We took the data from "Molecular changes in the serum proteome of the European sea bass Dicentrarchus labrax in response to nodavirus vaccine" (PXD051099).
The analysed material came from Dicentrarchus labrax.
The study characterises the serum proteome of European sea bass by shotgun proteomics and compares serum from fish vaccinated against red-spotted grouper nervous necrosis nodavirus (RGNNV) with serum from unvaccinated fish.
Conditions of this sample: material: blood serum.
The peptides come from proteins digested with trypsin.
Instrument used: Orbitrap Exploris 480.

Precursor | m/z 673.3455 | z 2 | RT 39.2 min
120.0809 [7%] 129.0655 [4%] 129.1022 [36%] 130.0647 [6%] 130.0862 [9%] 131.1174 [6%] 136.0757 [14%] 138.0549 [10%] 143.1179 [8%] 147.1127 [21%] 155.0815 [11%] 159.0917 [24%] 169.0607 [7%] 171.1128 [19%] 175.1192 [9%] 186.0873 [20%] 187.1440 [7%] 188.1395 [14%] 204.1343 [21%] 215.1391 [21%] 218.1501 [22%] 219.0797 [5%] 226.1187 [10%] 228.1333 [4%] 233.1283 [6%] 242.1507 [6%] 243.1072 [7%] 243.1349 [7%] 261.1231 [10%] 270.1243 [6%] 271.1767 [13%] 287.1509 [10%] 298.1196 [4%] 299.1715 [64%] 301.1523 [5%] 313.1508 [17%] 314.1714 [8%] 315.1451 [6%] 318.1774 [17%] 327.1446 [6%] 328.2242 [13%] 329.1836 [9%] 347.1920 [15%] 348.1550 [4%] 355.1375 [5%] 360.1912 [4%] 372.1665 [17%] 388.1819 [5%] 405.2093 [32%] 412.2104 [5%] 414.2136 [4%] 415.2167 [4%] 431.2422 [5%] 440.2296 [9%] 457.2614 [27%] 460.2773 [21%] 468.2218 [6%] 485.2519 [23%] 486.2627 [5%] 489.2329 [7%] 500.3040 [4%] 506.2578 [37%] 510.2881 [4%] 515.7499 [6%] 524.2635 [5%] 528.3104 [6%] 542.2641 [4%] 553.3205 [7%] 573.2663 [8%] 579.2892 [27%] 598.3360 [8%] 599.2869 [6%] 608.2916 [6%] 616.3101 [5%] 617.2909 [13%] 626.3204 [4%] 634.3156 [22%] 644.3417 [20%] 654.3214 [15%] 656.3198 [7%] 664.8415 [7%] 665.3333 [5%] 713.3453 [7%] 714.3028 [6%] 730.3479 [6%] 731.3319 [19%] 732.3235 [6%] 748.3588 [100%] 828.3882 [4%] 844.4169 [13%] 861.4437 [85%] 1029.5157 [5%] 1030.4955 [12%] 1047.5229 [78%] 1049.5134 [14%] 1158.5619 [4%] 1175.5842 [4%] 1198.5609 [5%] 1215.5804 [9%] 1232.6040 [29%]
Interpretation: IGQWLNQTSNGK, 0.99
Modified residues: none
Formula: C58H92N18O19
Intensity explained: 64%
Cleavages seen: 11 of 11
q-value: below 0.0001
Order not fixed by the main ion series: none
What each peak is: y(1)-H2O 129.10, y(1)-NH3 130.09, a(2) 143.12, y(1) 147.11, W immonium 159.09, b(2) 171.11, internal-GQ 186.09, y(2) 204.13, internal-LN 228.13, internal-NQ 243.11, a(3) 271.18, internal-QW-CO 287.15, b(3) 299.17, y(3)-NH3 301.15, internal-QW 315.15, y(3) 318.18, internal-GQW 372.17, y(4)-NH3 388.18, y(4) 405.21, internal-WLN 414.21, b(4)-NH3 468.22, b(4) 485.25, y(5)-NH3 489.23, y(5) 506.26, y(9)-NH3^2 515.75, y(9)^2 524.26, y(10)-H2O^2 579.29, b(5) 598.34, y(11)-NH3^2 608.29, y(6)-H2O 616.31, y(6)-NH3 617.29, y(6) 634.32, y(7)-H2O 730.35, y(7)-NH3 731.33, y(7) 748.36, y(8)-NH3 844.42, y(8) 861.44, y(9)-H2O 1029.52, y(9)-NH3 1030.50, y(9) 1047.52, y(10)-NH3 1158.56, y(10) 1175.58, y(11)-NH3 1215.58, y(11) 1232.60